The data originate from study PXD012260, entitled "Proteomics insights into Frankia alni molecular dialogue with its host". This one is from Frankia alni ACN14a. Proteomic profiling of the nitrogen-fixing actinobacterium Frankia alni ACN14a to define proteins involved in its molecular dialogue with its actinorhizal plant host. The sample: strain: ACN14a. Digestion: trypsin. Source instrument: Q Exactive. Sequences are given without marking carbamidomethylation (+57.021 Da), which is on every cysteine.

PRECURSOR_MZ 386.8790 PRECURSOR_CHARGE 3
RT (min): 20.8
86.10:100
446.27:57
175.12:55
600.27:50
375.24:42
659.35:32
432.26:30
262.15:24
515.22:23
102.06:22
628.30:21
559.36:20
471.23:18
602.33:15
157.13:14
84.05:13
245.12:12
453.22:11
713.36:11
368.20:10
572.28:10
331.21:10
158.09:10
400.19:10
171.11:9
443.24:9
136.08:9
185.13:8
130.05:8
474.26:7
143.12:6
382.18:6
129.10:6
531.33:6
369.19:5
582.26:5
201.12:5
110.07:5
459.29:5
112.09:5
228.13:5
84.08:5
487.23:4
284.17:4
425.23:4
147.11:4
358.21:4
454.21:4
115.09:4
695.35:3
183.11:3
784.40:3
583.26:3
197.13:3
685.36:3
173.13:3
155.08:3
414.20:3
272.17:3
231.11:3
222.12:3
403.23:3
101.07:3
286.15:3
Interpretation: ERNAELALSR (confidence 99%)
Mods: none
Molecular formula: C47H83N17O17
Theoretical neutral mass: 1157.6153 Da
Intensity explained: 67%
Bonds covered: 8 of 9
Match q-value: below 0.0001
Protein match: Translation initiation factor IF-2 (infB, Q0RDS4)
Residues: 791-800
Order not shown by the fragments: E1-R2
Peak labels: 84.05 is imm E-18; 86.10 is imm L/I; 102.06 is a1; 112.09 is imm R-17; 157.13 is int(LA-28); 158.09 is y1-17; 173.13 is int(LS-28); 175.12 is y1; 183.11 is int(LS-18); 185.13 is int(LA); 201.12 is int(LS); 245.12 is y2-17; 262.15 is y2; 286.15 is b2; 358.21 is y3-17; 375.24 is y3; 382.18 is b3-18; 400.19 is b3; 443.24 is a4; 446.27 is y4; 453.22 is b4-18; 471.23 is b4; 559.36 is y5; 572.28 is a5; 582.26 is b5-18; 600.27 is b5; 685.36 is a6; 695.35 is b6-18; 713.36 is b6; 784.40 is b7
Apparently also in the isolation window: LGGAALDR, charge 2, m/z 386.72; its peaks: 171.11 is b2; 228.13 is b3; 403.23 is y3; 474.26 is y4; 602.33 is y6; 659.35 is y7